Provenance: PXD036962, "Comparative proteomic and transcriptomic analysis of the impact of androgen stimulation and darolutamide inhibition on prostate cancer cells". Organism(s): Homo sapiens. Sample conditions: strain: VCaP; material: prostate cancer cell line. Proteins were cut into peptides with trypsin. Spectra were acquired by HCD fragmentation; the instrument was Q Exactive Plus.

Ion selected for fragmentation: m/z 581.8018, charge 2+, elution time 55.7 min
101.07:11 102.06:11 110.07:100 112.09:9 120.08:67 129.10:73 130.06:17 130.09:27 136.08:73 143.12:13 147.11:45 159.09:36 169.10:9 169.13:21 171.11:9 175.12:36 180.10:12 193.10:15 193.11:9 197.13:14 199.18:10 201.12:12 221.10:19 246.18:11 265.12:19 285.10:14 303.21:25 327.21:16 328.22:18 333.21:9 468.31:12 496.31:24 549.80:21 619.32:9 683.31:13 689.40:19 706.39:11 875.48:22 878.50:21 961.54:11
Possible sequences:
1) HM[Oxidation]LADVFSVK (secure)
PTMs: oxidation on M2
Calculated mass: 1161.5852 Da
Intensity explained: 48%
Bonds covered: 5 of 9
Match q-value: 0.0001
Protein's organism: Homo sapiens
Stretches of unproven order: H1-M2, L3-V6
Matched peaks: imm(H) = 110.07, y_1-H2O = 129.10, imm(F) = 120.08, y_1 = 147.11, y_1-NH3 = 130.09, y_8 = 878.50, p-CH4SO++ = 549.80, b_2-CH4SO = 221.10, b_2 = 285.10, b_6 = 683.31, y_9-CH4SO = 961.54, y_2 = 246.18, b_6-CH4SO = 619.32, y_3 = 333.21